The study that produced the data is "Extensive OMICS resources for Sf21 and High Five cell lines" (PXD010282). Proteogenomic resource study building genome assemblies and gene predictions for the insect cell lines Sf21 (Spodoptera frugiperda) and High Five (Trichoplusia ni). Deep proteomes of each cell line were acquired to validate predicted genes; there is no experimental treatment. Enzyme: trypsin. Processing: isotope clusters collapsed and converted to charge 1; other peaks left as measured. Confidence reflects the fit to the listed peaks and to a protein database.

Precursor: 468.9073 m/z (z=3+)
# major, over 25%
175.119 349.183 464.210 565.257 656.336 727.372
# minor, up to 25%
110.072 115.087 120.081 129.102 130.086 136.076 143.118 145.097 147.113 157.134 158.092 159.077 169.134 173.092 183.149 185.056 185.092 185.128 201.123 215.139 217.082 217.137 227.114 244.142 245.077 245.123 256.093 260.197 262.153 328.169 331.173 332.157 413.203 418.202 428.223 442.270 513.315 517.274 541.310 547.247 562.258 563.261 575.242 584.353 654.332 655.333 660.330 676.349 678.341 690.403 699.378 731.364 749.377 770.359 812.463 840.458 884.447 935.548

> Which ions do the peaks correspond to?
157.134 -> int. AL-CO; 158.092 -> y1-NH3; 175.119 -> y1; 185.092 -> int. PS; 185.128 -> int. AL; 201.123 -> int. SL; 215.139 -> int. LT; 217.082 -> int. TD; 227.114 -> b2-NH3; 244.142 -> b2; 245.123 -> y2-NH3; 262.153 -> y2; 331.173 -> y3-H2O; 332.157 -> y3-NH3; 349.183 -> y3; 413.203 -> int. PSLD; 428.223 -> b4; 464.210 -> y4; 513.315 -> a5; 541.310 -> b5; 547.247 -> y5-H2O; 565.257 -> y5; 656.336 -> b6; 660.330 -> y6-H2O; 678.341 -> y6; 699.378 -> a7; 727.372 -> b7; 731.364 -> y7-H2O; 749.377 -> y7; 812.463 -> a8; 840.458 -> b8

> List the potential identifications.
SRPSLDALTDSSR
Match confidence: 0.99

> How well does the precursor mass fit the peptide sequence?
The m/z should be 468.9074 in theory, so the error is -0.3 ppm.

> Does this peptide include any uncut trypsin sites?
No.